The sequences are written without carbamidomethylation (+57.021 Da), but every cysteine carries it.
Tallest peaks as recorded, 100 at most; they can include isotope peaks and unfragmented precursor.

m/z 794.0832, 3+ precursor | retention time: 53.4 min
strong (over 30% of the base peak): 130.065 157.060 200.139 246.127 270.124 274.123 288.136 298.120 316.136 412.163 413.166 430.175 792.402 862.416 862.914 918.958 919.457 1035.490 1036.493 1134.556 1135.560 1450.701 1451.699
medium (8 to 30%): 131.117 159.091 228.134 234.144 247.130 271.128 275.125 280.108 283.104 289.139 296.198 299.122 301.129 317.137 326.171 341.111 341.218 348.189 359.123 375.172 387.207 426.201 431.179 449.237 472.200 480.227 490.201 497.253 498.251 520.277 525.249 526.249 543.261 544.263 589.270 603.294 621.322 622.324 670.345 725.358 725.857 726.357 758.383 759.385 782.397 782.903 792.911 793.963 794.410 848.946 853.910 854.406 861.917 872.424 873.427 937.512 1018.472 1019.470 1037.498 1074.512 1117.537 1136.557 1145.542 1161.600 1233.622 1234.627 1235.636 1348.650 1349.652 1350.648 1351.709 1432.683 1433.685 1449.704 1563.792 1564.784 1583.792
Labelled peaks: y_10 1074.512; y_11 +A 1145.542; y_15 1583.792; y_15^2+ 792.402; y_16^2+ +L 848.946; b_3 +END 359.123; b_4 +I 472.200; b_3-H2O 341.111; y_15^2+ M+1 792.911
Candidate: ENDILVLPLDLADTSSHDIATK - 90%
Monoisotopic mass: 2379.2169 Da
Precursor mass error: +4.5 ppm
Intensity explained: 6%
Bond coverage: 6 of 21
Neutral mass: 2379.228 Da
Probable second peptide in the scan: EWNILCITDVVYNHTATNSK (3+), giving y_2 234.144; y_3 348.189; b_3 430.175; y_4 449.237; y_5 520.277; b_4 543.261; y_6 621.322; y_7 758.383; y_8 872.424; y_9 1035.490; y_10 1134.556; y_11 1233.622; y_12 1348.650; y_13 1449.704

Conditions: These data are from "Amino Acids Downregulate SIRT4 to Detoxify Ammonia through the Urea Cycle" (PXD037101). The sample derives from Mus musculus. The study asks how amino acids regulate ammonia removal and shows that SIRT4 removes lysine carbamylation from ornithine transcarbamylase (OTC K307) to inactivate it. These two runs are carbamyl-lysine-enriched peptide analyses of mouse liver, used to screen for carbamylated proteins. Conditions of this sample: material: liver; extract: carbamyl-lysine peptide immunoenrichment. The digestion used trypsin. Spectra were acquired by HCD fragmentation; the instrument was Orbitrap Fusion Lumos.